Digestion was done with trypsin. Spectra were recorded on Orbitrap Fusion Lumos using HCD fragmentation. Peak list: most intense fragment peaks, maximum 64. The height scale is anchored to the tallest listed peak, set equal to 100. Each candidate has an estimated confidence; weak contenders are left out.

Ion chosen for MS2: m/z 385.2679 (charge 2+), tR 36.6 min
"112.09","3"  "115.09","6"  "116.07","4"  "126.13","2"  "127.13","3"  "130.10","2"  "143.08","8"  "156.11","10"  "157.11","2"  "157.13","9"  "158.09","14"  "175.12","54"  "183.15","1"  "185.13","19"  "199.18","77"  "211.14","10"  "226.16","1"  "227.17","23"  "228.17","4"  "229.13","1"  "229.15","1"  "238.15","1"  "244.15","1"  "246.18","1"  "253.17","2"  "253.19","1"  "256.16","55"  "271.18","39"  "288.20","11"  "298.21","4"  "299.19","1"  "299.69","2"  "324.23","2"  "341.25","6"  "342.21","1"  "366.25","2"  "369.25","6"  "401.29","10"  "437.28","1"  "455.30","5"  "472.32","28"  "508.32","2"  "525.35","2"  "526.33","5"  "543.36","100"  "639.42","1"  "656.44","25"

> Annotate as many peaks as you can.
112.09 imm. R-NH3 | 115.09 int AA-CO | 143.08 int AA | 157.11 y1-H2O | 157.13 int LA-CO | 158.09 y1-NH3 | 175.12 y1 | 185.13 int LA | 199.18 a2 | 227.17 b2 | 256.16 int LAA | 271.18 y2-NH3 | 288.20 y2 | 298.21 b3 | 341.25 a4 | 369.25 b4 | 401.29 y3 | 455.30 y4-NH3 | 472.32 y4 | 526.33 y5-NH3 | 543.36 y5 | 639.42 y6-NH3 | 656.44 y6

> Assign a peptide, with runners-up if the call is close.
1. LLAALLR - firm, 98%

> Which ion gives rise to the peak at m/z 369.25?
The ion at m/z 369.25 is b4, corresponding to the first 4 residues (LLAA), charge 1+.